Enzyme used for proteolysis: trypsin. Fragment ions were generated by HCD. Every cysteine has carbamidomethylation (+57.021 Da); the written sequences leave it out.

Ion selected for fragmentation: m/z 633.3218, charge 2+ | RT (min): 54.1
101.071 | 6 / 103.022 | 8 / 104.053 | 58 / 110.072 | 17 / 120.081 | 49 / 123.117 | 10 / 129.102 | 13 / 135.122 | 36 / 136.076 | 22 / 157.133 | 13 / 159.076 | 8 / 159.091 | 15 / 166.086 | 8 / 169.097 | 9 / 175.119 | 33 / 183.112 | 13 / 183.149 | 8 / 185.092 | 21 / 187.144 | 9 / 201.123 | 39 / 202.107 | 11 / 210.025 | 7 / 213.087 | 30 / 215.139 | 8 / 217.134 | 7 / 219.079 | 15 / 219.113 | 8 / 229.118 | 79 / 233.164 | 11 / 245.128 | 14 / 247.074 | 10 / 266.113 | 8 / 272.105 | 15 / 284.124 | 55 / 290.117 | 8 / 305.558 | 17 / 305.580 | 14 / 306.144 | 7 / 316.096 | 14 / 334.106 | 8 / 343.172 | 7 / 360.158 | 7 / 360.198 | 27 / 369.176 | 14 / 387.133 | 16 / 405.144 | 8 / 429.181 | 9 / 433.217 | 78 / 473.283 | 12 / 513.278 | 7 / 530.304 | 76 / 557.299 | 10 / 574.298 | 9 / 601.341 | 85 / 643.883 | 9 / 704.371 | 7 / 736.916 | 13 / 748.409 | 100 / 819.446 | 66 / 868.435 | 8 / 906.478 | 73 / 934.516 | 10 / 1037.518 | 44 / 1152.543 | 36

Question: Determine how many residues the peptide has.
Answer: 12 residues.

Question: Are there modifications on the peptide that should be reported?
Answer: None.

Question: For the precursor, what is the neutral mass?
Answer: 1264.629 Da, i.e. (m/z − 1.00728) × 2.

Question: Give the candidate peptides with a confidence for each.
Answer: {"IDMSAFAGLGQR": "99%"}

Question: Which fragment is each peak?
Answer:
Imm-Q	101.07
Imm-M	104.05
Imm-F	120.08
int(SA)	159.08
y1	175.12
a2	201.12
int(MS)	219.08
int(AF)	219.11
b2	229.12
int(DM)	247.07
int(MSA-H2O)	272.11
int(MSA)	290.12
int(SAF)	306.14
int(DMS-H2O)	316.10
int(DMS)	334.11
y3-NH3	343.17
b3	360.16
y3	360.20
int(DMSA)	405.14
b4-H2O	429.18
y4	473.28
y5-NH3	513.28
y5	530.30
y6	601.34
y7	748.41
y8	819.45
y9	906.48
y10	1037.52
y11	1152.54

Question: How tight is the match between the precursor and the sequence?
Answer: The m/z should be 633.3190 in theory, so the error is +4.5 ppm.

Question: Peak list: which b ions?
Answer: b2 and b3.